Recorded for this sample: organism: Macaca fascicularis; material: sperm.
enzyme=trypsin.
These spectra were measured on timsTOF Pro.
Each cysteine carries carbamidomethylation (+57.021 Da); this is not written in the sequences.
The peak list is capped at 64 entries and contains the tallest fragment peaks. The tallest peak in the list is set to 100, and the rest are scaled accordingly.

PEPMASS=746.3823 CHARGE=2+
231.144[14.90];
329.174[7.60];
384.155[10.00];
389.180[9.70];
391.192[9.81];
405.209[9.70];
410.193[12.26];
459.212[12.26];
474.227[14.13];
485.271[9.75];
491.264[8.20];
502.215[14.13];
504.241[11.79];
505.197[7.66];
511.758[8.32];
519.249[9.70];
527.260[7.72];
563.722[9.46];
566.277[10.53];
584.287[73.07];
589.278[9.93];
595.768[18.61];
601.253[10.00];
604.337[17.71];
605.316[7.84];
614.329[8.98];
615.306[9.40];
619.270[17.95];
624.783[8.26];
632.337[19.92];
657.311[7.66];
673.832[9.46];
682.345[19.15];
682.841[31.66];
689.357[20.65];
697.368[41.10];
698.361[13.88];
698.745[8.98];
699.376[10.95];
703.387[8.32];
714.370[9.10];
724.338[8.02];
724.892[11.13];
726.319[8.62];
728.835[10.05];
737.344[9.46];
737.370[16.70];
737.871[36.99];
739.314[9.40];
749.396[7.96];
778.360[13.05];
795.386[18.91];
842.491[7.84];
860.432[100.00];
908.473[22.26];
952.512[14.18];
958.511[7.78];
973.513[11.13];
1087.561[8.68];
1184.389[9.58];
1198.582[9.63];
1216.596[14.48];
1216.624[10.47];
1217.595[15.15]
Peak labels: 527.260 = y(4), 584.287 = y(5) +G, 697.368 = y(6) +I, 860.432 = y(7) +Y, 973.513 = y(8) +I, 1087.561 = y(9) +N, 1216.624 = y(10) +E, 682.345 = y(11)(2+) +F, 405.209 = b(3) +KFE, 519.249 = b(4) +N, 632.337 = b(5) +I, 795.386 = b(6) +Y, 908.473 = b(7) +I, 1198.582 = y(10)-18, 673.832 = y(11)-17(2+), 502.215 = b(4)-17, 614.329 = b(5)-18, 615.306 = b(5)-17, 778.360 = b(6)-17, 604.337 = a(5), 737.370 = parent-18(2+), 737.871 = parent-17(2+), 391.192 = int NIY, 504.241 = int FENI, 682.841 = y(11)(2+) 13C
Matches:
* KFENIYIGWGHK	high
Modified residues: none; Molecular formula: C72H102N18O17; Precursor mass error: -11.4 ppm; Intensity explained: 56%; Backbone bonds with an ion: 8 of 11; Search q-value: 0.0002; Precursor neutral mass: 1490.750 Da